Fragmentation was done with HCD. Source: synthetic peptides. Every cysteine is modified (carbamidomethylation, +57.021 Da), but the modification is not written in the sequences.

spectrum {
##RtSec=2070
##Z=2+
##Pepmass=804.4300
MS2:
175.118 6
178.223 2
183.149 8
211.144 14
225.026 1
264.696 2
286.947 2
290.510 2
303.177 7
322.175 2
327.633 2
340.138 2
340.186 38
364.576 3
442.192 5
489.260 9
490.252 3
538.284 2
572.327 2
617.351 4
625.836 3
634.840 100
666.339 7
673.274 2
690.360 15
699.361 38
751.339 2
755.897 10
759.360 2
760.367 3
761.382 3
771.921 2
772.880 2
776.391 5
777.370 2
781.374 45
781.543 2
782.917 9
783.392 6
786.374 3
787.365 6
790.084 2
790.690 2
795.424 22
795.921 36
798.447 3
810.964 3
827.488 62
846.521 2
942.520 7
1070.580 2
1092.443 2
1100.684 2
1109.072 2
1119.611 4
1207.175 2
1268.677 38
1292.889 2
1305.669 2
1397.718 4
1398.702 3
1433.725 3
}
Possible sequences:
1. PLEPTQDPLKWQR, near certain, 99%
Monoisotopic mass: 1606.8467 Da; Precursor mass error: -0.8 ppm; Explained intensity: 84%; Order not fixed by the main ion series: P4-T5, P8-L9
Assigned peaks: [(175.118, "y1"), (303.177, "y2"), (489.260, "y3"), (617.351, "y4"), (827.488, "y6"), (942.520, "y7"), (1070.580, "y8"), (1268.677, "y10"), (634.840, "y10++"), (1397.718, "y11"), (699.361, "y11++"), (755.897, "y12++"), (211.144, "b2"), (340.186, "b3"), (538.284, "b5"), (666.339, "b6"), (781.374, "b7"), (1119.611, "b10"), (1305.669, "b11"), (1433.725, "b12"), (625.836, "y10-H2O++"), (690.360, "y11-H2O++"), (322.175, "b3-H2O"), (183.149, "a2"), (795.424, "p-H2O++"), (795.921, "p-NH3++"), (442.192, "internal-PTQD")]